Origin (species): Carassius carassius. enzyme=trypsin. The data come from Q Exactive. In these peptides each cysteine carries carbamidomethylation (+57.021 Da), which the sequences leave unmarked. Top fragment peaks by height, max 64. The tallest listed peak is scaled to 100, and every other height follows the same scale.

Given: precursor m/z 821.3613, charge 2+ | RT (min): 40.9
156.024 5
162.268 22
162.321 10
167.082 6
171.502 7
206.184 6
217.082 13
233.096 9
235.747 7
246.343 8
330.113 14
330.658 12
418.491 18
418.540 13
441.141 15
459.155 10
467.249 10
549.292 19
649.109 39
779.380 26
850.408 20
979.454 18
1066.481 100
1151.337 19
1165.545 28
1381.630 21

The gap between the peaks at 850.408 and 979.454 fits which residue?
The peaks are 129.046 apart, matching glutamate (E) with residue mass 129.043.

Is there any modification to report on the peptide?
No, there is none to report.

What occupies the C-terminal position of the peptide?
Lysine, written K.

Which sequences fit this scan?
EMSEVSEATESTDVK, 0.99

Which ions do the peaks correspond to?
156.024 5 unknown
162.268 22 unknown
162.321 10 unknown
167.082 6 unknown
171.502 7 unknown
206.184 6 unknown
217.082 13 SE internal
233.096 9 a2
235.747 7 unknown
246.343 8 unknown
330.113 14 b3-H2O
330.658 12 unknown
418.491 18 unknown
418.540 13 unknown
441.141 15 unknown
459.155 10 b4-H2O
467.249 10 unknown
549.292 19 y5
649.109 39 unknown
779.380 26 y7
850.408 20 y8
979.454 18 y9
1066.481 100 y10
1151.337 19 unknown
1165.545 28 y11
1381.630 21 y13